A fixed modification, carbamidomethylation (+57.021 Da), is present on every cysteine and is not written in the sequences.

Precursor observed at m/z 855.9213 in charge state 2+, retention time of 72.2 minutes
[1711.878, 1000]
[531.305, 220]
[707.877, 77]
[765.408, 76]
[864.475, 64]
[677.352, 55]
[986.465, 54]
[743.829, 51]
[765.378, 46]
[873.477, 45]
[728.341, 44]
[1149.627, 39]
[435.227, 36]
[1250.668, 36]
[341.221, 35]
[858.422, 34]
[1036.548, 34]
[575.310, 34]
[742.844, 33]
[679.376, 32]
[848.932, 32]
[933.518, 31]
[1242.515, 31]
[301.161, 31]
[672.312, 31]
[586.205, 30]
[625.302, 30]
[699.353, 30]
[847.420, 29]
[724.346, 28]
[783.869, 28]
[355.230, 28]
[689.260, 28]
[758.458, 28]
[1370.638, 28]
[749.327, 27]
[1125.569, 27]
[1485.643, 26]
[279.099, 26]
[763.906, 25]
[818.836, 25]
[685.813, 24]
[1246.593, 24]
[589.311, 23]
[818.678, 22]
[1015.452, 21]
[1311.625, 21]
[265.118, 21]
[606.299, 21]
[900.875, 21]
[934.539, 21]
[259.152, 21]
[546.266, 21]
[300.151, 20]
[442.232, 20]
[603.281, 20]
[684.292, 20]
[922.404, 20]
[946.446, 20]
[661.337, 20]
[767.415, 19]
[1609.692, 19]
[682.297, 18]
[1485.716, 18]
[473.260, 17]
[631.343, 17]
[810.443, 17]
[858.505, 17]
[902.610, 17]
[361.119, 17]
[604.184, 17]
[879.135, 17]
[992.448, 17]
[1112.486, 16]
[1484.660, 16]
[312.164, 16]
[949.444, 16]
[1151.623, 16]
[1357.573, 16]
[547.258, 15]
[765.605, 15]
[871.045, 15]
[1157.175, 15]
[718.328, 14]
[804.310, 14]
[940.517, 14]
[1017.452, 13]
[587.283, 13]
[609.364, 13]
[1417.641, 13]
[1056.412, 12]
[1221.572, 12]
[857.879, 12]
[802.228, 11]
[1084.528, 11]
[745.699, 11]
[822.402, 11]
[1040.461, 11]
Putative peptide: ILNMDEMVSFPMRK (prob. 90%)
Modified residues: none | Calculated mass: 1709.8303 Da | Mass error: -1.3 ppm | Matched intensity: 17% | Bond coverage: 6 of 13 | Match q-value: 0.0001 | Protein match: NADH-quinone oxidoreductase subunit C (nuoC, A0A1M5H5C4) | Taxon: Flavobacterium johnsoniae | Measured neutral mass: 1709.828 Da | Stretches of unproven order: M4-D5, E6-M7, S9-F10, P11-K14
Fragment ions: 341.22 -> b3 | 531.31 -> y4 | 587.28 -> b5 | 661.34 -> y5-NH3 | 685.81 -> y11++ | 742.84 -> y12++ | 765.41 -> y6 | 847.42 -> precursor-NH3++ | 864.48 -> y7 | 946.45 -> b8 | 1015.45 -> b9-H2O | 1221.57 -> y10-H2O | 1370.64 -> y11 | 1484.66 -> y12

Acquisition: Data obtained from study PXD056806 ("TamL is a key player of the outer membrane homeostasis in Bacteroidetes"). Taxonomy: Flavobacterium johnsoniae. The peptides come from proteins digested with trypsin. Instrument: timsTOF Pro.